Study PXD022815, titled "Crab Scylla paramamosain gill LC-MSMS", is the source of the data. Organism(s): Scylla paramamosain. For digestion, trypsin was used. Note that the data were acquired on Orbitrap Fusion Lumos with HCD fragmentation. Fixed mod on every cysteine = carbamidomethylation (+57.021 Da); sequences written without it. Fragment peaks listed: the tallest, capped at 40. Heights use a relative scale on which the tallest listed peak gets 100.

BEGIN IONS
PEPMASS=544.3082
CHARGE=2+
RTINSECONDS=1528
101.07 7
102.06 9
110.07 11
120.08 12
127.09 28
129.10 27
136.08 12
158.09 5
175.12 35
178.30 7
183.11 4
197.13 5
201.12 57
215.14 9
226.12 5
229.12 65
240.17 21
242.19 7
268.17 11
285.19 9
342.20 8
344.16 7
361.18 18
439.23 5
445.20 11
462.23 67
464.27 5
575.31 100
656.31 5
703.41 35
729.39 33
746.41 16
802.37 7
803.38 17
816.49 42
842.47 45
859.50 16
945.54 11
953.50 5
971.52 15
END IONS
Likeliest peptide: VELK[+43.0058]ITGER, 90%
Chemical formula: C46H82N14O16 | Theoretical neutral mass: 1086.6033 Da | Explained intensity: 65%
Assigned peaks: y5 = 575.31 | y4 = 462.23 | b2 = 229.12 | a2 = 201.12 | y7-17 = 842.47 | y1 = 175.12 | y6-17 = 729.39 | y3 = 361.18 | y7 = 859.50 | y6 = 746.41 | y8-17 = 971.52 | y4-17 = 445.20 | internal IT = 215.14 | E immonium = 102.06 | internal LK[+43.0058] = 285.19 | b3 = 342.20 | y3-17 = 344.16 | y1-17 = 158.09 | internal IT-18 = 197.13